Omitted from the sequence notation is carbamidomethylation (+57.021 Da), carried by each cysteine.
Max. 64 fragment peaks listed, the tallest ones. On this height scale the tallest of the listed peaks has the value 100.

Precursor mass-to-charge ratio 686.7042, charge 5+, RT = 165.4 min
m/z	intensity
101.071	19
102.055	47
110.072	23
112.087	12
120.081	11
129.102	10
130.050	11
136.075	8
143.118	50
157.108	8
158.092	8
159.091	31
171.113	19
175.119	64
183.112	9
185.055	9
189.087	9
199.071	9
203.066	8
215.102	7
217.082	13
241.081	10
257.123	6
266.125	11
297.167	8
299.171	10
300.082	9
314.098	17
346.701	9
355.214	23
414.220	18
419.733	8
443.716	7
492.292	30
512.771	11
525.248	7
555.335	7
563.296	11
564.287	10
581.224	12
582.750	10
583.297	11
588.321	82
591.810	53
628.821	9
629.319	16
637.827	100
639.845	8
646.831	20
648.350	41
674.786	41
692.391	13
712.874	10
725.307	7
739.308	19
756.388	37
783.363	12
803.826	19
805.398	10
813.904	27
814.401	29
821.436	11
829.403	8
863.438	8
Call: AVQQHQHGYDS(+79.97)DEEVDSELGTWEHQLRR, 98%
PTMs: phosphorylation on S11
Formula: C141H210N45O54P
Monoisotopic mass: 3428.4807 Da
Intensity explained: 66%
Bonds covered: 17 of 27
Source protein: SURP and G-patch domain-containing protein 1 (SUGP1, Q8IWZ8)
Protein's organism: Homo sapiens
Observed mass: 3428.485 Da
Order not fixed by the main ion series: A1-V2, Q4-H5, Q6-H7, D10-E14, H24-R27
Assignments: 101.07 [immonium Q]; 102.06 [immonium E]; 110.07 [immonium H]; 112.09 [immonium R-17]; 136.08 [immonium Y]; 143.12 [a2]; 157.11 [y1-18]; 158.09 [y1-17]; 159.09 [immonium W]; 171.11 [b2]; 175.12 [y1]; 185.06 [DS-18 internal]; 189.09 [SE-28 internal]; 199.07 [SE-18 internal]; 203.07 [DS internal]; 215.10 [VD internal]; 217.08 [SE internal]; 257.12 [QQ internal]; 266.13 [QH internal]; 299.17 [b3]; 346.70 [y5-17(2+)]; 355.21 [y5(2+)]; 419.73 [y6(2+)]; 443.72 [b8(2+)]; 512.77 [y7(2+)]; 525.25 [b9(2+)]; 555.34 [y4-17]; 563.30 [y8(2+)]; 564.29 [b5]; 583.30 [y9-17(2+)]; 591.81 [y9(2+)]; 648.35 [y10(2+)]; 674.79 [b12-98(2+)]; 692.39 [y5-17]; 712.87 [y11(2+)]; 739.31 [b13-98(2+)]; 756.39 [y12(2+)]; 803.83 [b14-98(2+)]; 813.90 [y13(2+)]; 814.40 [y13(2+) 13C]; 821.44 [y6-17]; 829.40 [b7]; 863.44 [y14(2+)]

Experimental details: The sample material stems from Homo sapiens. Recorded for this sample: health: multiple myeloma; strain: MM.1S; extract: phosphopeptide enrichment (Fe3+-IMAC). Enzyme: trypsin. MS2 spectra: HCD, acquired on Q Exactive Plus.